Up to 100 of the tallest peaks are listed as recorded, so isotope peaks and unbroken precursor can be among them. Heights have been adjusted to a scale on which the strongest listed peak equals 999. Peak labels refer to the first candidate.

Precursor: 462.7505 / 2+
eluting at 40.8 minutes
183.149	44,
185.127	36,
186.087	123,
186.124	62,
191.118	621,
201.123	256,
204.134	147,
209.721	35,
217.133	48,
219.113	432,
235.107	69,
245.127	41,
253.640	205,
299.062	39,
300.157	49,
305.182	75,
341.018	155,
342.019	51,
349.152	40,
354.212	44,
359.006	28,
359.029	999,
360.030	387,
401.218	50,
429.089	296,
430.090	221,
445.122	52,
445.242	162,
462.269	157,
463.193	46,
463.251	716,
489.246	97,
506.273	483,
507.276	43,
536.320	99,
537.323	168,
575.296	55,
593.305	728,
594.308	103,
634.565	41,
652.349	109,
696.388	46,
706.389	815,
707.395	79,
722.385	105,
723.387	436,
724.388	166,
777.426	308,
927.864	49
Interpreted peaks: y4 = 506.273, y4++ = 253.640, y5 = 593.305, y6 = 706.389, y7 = 777.426, b2 = 219.113, y2-NH3 = 245.127, y4-NH3 = 489.246, y5-H2O = 575.296, b4-H2O = 401.218, a2 = 191.118, internal-AI = 185.127, internal-IS = 201.123, internal-FS = 235.107, internal-ISPF = 445.242, y4 13C = 507.276, y5 13C = 594.308, y6 13C = 707.395
Putative IDs:
1. FAISPFSR (0.99)
Mods: none
Theoretical neutral mass: 923.4865 Da
Bonds covered: 4 of 7
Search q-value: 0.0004
Protein match: Rubrerythrin diiron-binding domain-containing protein (CT1594, Q8KC32)
Location: 125-132
Precursor neutral mass: 923.486 Da

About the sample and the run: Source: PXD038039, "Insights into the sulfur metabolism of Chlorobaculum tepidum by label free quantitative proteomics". Derived from Chlorobaculum tepidum TLS. Sample conditions: material: extracellular sulfur globules; time: 40 hours post incubation. The digestion used trypsin. These are HCD spectra.